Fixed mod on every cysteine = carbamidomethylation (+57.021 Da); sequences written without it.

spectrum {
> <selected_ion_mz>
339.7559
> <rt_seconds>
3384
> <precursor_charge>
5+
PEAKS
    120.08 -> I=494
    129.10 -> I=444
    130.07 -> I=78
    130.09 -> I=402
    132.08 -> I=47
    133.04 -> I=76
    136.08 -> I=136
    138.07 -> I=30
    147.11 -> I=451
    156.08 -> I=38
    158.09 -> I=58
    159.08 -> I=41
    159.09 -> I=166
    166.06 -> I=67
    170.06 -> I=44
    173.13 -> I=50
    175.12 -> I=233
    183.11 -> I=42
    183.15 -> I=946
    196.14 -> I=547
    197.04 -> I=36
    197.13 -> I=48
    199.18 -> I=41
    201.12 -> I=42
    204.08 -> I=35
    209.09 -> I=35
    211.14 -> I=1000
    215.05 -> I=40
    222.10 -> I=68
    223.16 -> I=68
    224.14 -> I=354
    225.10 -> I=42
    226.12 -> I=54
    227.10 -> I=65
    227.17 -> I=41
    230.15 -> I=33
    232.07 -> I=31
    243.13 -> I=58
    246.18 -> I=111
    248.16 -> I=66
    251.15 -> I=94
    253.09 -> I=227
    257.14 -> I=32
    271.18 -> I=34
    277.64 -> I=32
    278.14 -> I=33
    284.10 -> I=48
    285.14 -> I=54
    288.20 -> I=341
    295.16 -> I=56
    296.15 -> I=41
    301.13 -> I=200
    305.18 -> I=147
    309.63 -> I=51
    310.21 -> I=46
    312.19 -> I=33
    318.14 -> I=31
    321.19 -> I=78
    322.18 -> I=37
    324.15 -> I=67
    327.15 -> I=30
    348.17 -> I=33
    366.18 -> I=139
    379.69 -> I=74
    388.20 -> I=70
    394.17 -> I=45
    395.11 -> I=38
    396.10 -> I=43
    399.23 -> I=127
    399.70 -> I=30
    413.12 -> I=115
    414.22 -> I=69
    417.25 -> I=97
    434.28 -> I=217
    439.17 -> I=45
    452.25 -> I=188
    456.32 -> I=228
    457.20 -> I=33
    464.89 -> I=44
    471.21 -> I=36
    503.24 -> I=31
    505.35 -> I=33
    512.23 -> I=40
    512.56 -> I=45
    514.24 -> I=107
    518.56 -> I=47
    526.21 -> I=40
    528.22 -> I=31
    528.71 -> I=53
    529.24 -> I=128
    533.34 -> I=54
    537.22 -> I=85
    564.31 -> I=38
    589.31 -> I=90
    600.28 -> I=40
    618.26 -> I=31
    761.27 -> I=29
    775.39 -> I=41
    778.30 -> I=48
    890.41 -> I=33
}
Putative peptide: AACDHIHDWHFGTK
Estimated confidence: very strong
Competing matches: none
Chemical formula: C75H103N23O21S; Error: +0.7 ppm; Intensity explained: 31%
Fragment matches:
147.11,y(1)
248.16,y(2)
305.18,y(3)
452.25,y(4)
589.31,y(5)
295.16,y(5)++
775.39,y(6)
388.20,y(6)++
890.41,y(7)
514.24,y(8)++
464.89,y(11)+++
129.10,y(1)-H2O
130.09,y(1)-NH3
230.15,y(2)-H2O
379.69,y(6)-NH3++
394.17,b(7)-H2O++
366.18,int(DHI)
413.12,int(CDH)
439.17,int(HDW)
503.24,int(DHIH)
526.21,int(CDHI)
120.08,imm(F)
133.04,imm(C(cam))
159.09,imm(W)

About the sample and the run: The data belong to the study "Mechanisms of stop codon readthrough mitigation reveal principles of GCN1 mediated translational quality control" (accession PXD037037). Species in the dataset: Caenorhabditis elegans and Homo sapiens. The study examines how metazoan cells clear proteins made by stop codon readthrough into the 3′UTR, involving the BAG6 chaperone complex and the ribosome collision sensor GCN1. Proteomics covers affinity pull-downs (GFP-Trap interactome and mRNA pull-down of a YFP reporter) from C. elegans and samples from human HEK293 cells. Protease for the digest: trypsin. Instrument used: Q Exactive HF. Fragmentation used: HCD.